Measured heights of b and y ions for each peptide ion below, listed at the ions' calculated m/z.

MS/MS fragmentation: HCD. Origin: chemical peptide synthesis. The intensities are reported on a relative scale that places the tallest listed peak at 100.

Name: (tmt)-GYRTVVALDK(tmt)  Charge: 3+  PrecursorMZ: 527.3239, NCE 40
• 1204.69; 11 "b9"
• 1089.66; 4 "b8"
• 976.58; 15 "b7"
• 974.61; 6 "y7"
• 905.54; 10 "b6"
• 873.56; 7 "y6"
• 806.47; 5 "b5"
• 774.49; 24 "y5"
• 675.42; 53 "y4"
• 606.36; 6 "b3"
• 604.39; 41 "y3"
• 602.85; 50 "b9²⁺"
• 545.33; 12 "b8²⁺"
• 491.30; 54 "y2"
• 488.79; 22 "b7²⁺"
• 453.27; 15 "b6²⁺"
• 450.26; 14 "b2"
• 403.74; 9 "b5²⁺"
• 376.28; 100 "y1"
• 354.21; 12 "b4²⁺"
• 303.68; 22 "b3²⁺"
• 287.19; 7 "b1"

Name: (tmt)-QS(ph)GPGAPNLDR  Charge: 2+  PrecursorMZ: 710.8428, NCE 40
• 1131.54; 3 "b9"
• 896.46; 32 "y9"
• 839.44; 14 "y8"
• 807.36; 7 "b6"
• 742.38; 5 "y7"
• 736.32; 4 "b5"
• 685.36; 5 "y6"
• 614.33; 21 "y5"
• 403.23; 4 "y3"
• 358.23; 37 "b1"
• 290.15; 6 "y2"
• 175.12; 100 "y1"

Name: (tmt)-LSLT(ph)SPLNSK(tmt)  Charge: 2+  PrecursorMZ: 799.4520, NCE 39
• 874.52; 46 "y6"
• 787.49; 80 "y5"
• 690.43; 9 "y4"
• 577.35; 31 "y3"
• 543.37; 26 "b3"
• 463.31; 37 "y2"
• 430.29; 74 "b2"
• 376.28; 52 "y1"
• 343.25; 100 "b1"

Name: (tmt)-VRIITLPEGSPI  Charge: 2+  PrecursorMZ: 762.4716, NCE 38
• 1295.79; 15 "b10"
• 1208.76; 8 "b9"
• 1151.73; 9 "b8"
• 925.64; 15 "b6"
• 812.56; 6 "b5"
• 711.51; 3 "b4"
• 696.92; 2 "b11²⁺"
• 648.40; 22 "b10²⁺"
• 604.88; 24 "b9²⁺"
• 599.30; 7 "y6"
• 598.42; 1 "b3"
• 576.37; 15 "b8²⁺"
• 511.85; 6 "b7²⁺"
• 485.34; 3 "b2"
• 463.32; 9 "b6²⁺"
• 329.24; 1 "b1"
• 316.19; 5 "y3"
• 229.15; 100 "y2"

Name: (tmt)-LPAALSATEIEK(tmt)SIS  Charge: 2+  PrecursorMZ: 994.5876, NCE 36
• 1645.92; 8 "y14"
• 1477.83; 2 "y12"
• 1406.79; 3 "y11"
• 1325.75; 2 "b11"
• 1293.71; 8 "y10"
• 1206.68; 4 "y9"
• 1196.71; 2 "b10"
• 1135.64; 6 "y8"
• 1083.62; 4 "b9"
• 1034.59; 4 "y7"
• 954.58; 2 "b8"
• 942.07; 4 "b14²⁺"
• 905.55; 7 "y6"
• 885.52; 9 "b13²⁺"
• 853.53; 3 "b7"
• 842.01; 7 "b12²⁺"
• 823.46; 1 "y14²⁺"
• 792.47; 10 "y5"
• 782.50; 5 "b6"
• 695.47; 9 "b5"
• 663.42; 15 "y4"
• 582.38; 16 "b4"
• 511.34; 10 "b3"
• 440.31; 3 "b2"
• 343.25; 100 "b1"

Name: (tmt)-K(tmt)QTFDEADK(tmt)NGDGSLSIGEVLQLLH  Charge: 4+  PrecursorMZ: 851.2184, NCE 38
• 1393.74; 3 "b8"
• 1340.71; 5 "b19²⁺"
• 1276.18; 4 "b18²⁺"
• 1247.67; 2 "b17²⁺"
• 1191.13; 5 "b16²⁺"
• 1147.62; 6 "b15²⁺"
• 1091.07; 5 "b14²⁺"
• 1078.63; 4 "b5"
• 1047.56; 4 "b13²⁺"
• 1019.05; 11 "b12²⁺"
• 961.53; 2 "b11²⁺"
• 933.02; 2 "b10²⁺"
• 927.16; 8 "b20³⁺"
• 908.52; 3 "y8"
• 894.14; 51 "b19³⁺"
• 851.13; 28 "b18³⁺"
• 832.12; 7 "b17³⁺"
• 794.42; 38 "b16³⁺"
• 765.41; 21 "b15³⁺"
• 727.72; 17 "b14³⁺"
• 698.71; 3 "b13³⁺"
• 697.37; 16 "b8²⁺"
• 679.70; 24 "b12³⁺"
• 641.36; 4 "b11³⁺"
• 639.86; 3 "b7²⁺"
• 623.39; 1 "y5"
• 622.35; 3 "b10³⁺"
• 604.34; 5 "b6²⁺"
• 587.43; 3 "b1"
• 584.34; 4 "b9³⁺"
• 539.82; 19 "b5²⁺"
• 510.30; 2 "y4"
• 482.31; 2 "b4²⁺"
• 408.77; 3 "b3²⁺"
• 382.24; 6 "y3"
• 358.25; 2 "b2²⁺"
• 294.22; 2 "b1²⁺"
• 269.16; 26 "y2"
• 156.08; 100 "y1"

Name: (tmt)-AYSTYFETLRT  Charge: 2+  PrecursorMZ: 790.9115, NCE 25
• 1280.62; 21 "y10"
• 1192.57; 13 "b8"
• 1117.55; 16 "y9"
• 1091.52; 36 "b7"
• 1030.52; 9 "y8"
• 962.48; 14 "b6"
• 929.47; 8 "y7"
• 815.41; 28 "b5"
• 766.41; 7 "y6"
• 731.38; 100 "b10²⁺"
• 652.35; 12 "b4"
• 551.30; 11 "b3"
• 490.30; 47 "y4"
• 464.27; 31 "b2"
• 389.25; 9 "y3"
• 301.21; 49 "b1"
• 276.17; 5 "y2"

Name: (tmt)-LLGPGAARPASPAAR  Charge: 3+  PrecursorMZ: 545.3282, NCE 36
• 809.51; 11 "b7"
• 730.43; 33 "b14²⁺"
• 694.91; 46 "b13²⁺"
• 669.37; 100 "y7"
• 667.43; 28 "b5"
• 659.40; 2 "b12²⁺"
• 646.37; 46 "y14²⁺"
• 610.87; 39 "b11²⁺"
• 589.82; 30 "y13²⁺"
• 572.32; 11 "y6"
• 567.35; 5 "b10²⁺"
• 561.31; 11 "y12²⁺"
• 513.36; 30 "b3"
• 501.28; 11 "y5"
• 483.31; 45 "b8²⁺"
• 456.34; 20 "b2"
• 448.76; 2 "y9²⁺"
• 414.25; 13 "y4"
• 413.24; 3 "y8²⁺"
• 343.25; 34 "b1"
• 335.19; 16 "y7²⁺"
• 317.19; 1 "y3"
• 246.16; 3 "y2"
• 207.63; 1 "y4²⁺"
• 175.12; 65 "y1"

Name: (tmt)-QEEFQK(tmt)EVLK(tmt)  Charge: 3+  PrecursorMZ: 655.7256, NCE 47
• 891.44; 37 "b5"
• 763.38; 29 "b4"
• 738.91; 4 "b8²⁺"
• 717.47; 18 "y4"
• 689.37; 13 "b7²⁺"
• 624.85; 10 "b6²⁺"
• 616.31; 86 "b3"
• 588.43; 26 "y3"
• 489.36; 62 "y2"
• 487.27; 71 "b2"
• 376.28; 98 "y1"
• 359.24; 23 "y4²⁺"
• 358.23; 100 "b1"
• 120.08; 39 "Imm-F"

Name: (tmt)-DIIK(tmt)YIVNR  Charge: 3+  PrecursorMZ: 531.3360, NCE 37
• 1091.69; 7 "b5"
• 1021.64; 3 "y6"
• 709.44; 55 "b8²⁺"
• 664.38; 16 "y5"
• 652.42; 40 "b7²⁺"
• 624.41; 60 "y8²⁺"
• 602.89; 86 "b6²⁺"
• 571.37; 13 "b3"
• 567.86; 17 "y7²⁺"
• 546.35; 100 "b5²⁺"
• 511.32; 13 "y6²⁺"
• 501.31; 8 "y4"
• 464.82; 73 "b4²⁺"
• 458.28; 21 "b2"
• 388.23; 9 "y3"
• 345.20; 33 "b1"
• 289.16; 5 "y2"
• 175.12; 45 "y1"

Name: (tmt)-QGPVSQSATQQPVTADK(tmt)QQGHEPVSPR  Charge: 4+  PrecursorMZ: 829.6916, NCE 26
• 1341.70; 6 "b11"
• 1245.65; 3 "y21²⁺"
• 1213.64; 5 "b10"
• 1202.13; 2 "y20²⁺"
• 1166.61; 8 "y19²⁺"
• 1116.09; 8 "y18²⁺"
• 1085.58; 9 "b9"
• 1052.06; 16 "y17²⁺"
• 988.03; 100 "y16²⁺"
• 986.52; 2 "b24³⁺"
• 984.53; 13 "b8"
• 939.51; 5 "y15²⁺"
• 921.15; 2 "b22³⁺"
• 913.49; 6 "b7"
• 889.97; 7 "y14²⁺"
• 878.45; 2 "y8"
• 839.45; 3 "y13²⁺"
• 826.46; 12 "b6"
• 821.43; 8 "y7"
• 803.93; 3 "y12²⁺"
• 801.76; 2 "y20³⁺"
• 778.08; 5 "y19³⁺"
• 746.42; 4 "y11²⁺"
• 744.40; 2 "y18³⁺"
• 701.71; 2 "y17³⁺"
• 698.40; 6 "b5"
• 684.37; 1 "y6"
• 659.02; 20 "y16³⁺"
• 611.37; 16 "b4"
• 593.65; 1 "y14³⁺"
• 555.32; 5 "y5"
• 497.95; 3 "y11³⁺"
• 415.25; 2 "b2"
• 358.23; 2 "b1"

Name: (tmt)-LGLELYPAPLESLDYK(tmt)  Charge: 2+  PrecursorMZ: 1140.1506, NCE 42
• 1361.75; 2 "y10"
• 1264.70; 1 "y9"
• 1193.66; 5 "y8"
• 1086.64; 1 "b8"
• 1015.60; 1 "b7"
• 983.52; 3 "y6"
• 918.55; 10 "b6"
• 854.48; 6 "y5"
• 767.45; 3 "y4"
• 755.49; 30 "b5"
• 654.37; 10 "y3"
• 642.40; 100 "b4"
• 539.34; 51 "y2"
• 513.36; 36 "b3"
• 400.28; 48 "b2"
• 376.28; 25 "y1"
• 343.25; 29 "b1"

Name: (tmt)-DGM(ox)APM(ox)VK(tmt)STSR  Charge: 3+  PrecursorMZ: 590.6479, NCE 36
• 713.37; 40 "y11²⁺"
• 620.29; 40 "b4"
• 611.34; 40 "y9²⁺"
• 575.83; 20 "y8²⁺"
• 549.25; 20 "b3"
• 453.78; 40 "y6²⁺"
• 345.20; 100 "b1"
• 175.12; 60 "y1"